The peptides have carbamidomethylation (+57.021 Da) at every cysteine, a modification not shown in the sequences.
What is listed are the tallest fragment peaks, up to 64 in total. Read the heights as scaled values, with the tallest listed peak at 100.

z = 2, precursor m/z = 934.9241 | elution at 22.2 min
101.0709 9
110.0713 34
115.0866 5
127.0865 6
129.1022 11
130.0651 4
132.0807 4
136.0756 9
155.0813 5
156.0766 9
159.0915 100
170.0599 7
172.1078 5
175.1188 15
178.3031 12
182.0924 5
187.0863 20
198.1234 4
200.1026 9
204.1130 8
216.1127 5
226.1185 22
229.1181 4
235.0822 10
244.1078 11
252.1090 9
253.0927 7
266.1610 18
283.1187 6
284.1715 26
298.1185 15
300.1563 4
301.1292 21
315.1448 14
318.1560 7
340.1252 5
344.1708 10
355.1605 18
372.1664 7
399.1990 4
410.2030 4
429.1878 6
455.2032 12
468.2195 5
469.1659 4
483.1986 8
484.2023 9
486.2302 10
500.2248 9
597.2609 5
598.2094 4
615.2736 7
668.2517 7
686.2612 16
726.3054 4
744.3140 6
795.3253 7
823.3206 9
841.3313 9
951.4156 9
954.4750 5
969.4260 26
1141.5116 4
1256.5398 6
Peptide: GGWQAIDATPQEESDHK (99%)
Modifications: none
Elemental formula: C79H117N23O30
Monoisotopic mass: 1867.8337 Da
Error: -0.0 ppm
Explained intensity: 69%
Bonds covered: 11 of 16
Order not fixed by the main ion series: G1-W3, A8-T9, P10-Q11, H16-K17
Annotation: 284.1715 is y(2) | 399.1990 is y(3) | 486.2302 is y(4) | 615.2736 is y(5) | 744.3140 is y(6) | 969.4260 is y(8) | 1141.5116 is y(10) | 1256.5398 is y(11) | 301.1292 is b(3) | 429.1878 is b(4) | 500.2248 is b(5) | 129.1022 is y(1)-H2O | 266.1610 is y(2)-H2O | 468.2195 is y(4)-H2O | 597.2609 is y(5)-H2O | 726.3054 is y(6)-H2O | 951.4156 is y(8)-H2O | 283.1187 is b(3)-H2O | 483.1986 is b(5)-NH3 | 172.1078 is internal QA-CO | 198.1234 is internal PQ-CO | 200.1026 is internal QA | 216.1127 is internal GW-CO | 226.1185 is internal PQ | 229.1181 is internal ID | 244.1078 is internal GW | 253.0927 is internal DH | 300.1563 is internal AID | 315.1448 is internal WQ | 340.1252 is internal SDH | 355.1605 is internal PQE | 372.1664 is internal GWQ | 469.1659 is internal ESDH | 484.2023 is internal PQEE | 686.2612 is internal PQEESD | 101.0709 is Q immonium | 110.0713 is H immonium | 159.0915 is W immonium

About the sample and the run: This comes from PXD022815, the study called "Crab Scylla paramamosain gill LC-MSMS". The specimen is from Scylla paramamosain. Label-free proteomics of mud crab gills to study responses to low (5 ppt) and high (33 ppt) salinity compared with 25 ppt control, after 6 hours and 10 days of exposure. Three individuals per group were sampled. Protein cleavage by trypsin. Acquisition: HCD on Orbitrap Fusion Lumos.